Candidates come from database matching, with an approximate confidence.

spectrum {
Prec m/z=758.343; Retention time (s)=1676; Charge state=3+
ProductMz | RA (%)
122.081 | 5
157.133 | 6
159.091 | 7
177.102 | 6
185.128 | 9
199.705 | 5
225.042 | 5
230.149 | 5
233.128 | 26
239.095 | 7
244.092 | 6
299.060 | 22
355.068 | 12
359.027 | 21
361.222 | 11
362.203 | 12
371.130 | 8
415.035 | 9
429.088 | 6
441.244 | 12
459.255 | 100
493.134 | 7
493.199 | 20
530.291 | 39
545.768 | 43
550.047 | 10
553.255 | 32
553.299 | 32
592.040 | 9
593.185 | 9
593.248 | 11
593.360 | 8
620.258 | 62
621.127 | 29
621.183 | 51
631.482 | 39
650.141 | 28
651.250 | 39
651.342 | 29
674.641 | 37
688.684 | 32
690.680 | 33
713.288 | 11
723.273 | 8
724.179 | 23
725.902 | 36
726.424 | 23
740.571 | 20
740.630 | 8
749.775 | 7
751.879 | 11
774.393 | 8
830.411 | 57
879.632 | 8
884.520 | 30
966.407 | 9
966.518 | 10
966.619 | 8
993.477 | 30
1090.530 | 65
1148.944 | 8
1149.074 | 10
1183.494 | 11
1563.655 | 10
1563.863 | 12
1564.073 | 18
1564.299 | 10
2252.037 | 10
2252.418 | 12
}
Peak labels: 362.203 [y3], 459.255 [y4], 530.291 [y5], 830.411 [y8], 993.477 [y9], 1090.530 [y10], 545.768 [y10^2+], 185.128 [b2], 1183.494 [b11], 230.149 [y2-18], 441.244 [y4-18], 157.133 [a2], 159.091 [immonium W]
Interpretation: LAGFTTSDM[+15.9949]QDPYGGWAPNTK - 90%
PTMs: oxidation on M9
Intensity explained: 29%
Backbone bonds with an ion: 7 of 20
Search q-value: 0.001
Organism: Spironucleus salmonicida
Precursor neutral mass: 2272.007 Da
Stretches of unproven order: L1-A2, G3-D11, G14-W16, N19-K21

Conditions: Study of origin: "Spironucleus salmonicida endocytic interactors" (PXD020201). Species: Spironucleus salmonicida. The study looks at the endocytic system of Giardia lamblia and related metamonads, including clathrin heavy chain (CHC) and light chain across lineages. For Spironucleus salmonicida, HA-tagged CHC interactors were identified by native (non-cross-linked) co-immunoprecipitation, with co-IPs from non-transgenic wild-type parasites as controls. Experimental condition: extract: native anti-HA co-immunoprecipitation eluate. The peptides result from digestion with trypsin. What were the spectra measured on? Orbitrap Fusion Lumos.